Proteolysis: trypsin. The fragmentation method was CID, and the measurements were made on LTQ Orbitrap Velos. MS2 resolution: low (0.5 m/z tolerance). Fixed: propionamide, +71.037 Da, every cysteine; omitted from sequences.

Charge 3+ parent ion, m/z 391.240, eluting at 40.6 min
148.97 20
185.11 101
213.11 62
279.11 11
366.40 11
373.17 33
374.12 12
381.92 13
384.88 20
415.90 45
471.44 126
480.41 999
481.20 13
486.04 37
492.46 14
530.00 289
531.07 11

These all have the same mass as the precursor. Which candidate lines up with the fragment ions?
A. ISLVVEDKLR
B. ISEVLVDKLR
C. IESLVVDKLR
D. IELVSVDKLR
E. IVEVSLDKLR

IVEVSLDKLR, option E.

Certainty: confident, 99%
Fragment annotation:
| m/z | ion |
|---|---|
| 185.11 | a2 |
| 213.11 | b2 |
| 471.44 | y8-H2O 2+ or y8-NH3 2+ |
| 480.41 | y8 2+ |
| 530.00 | y9 2+ |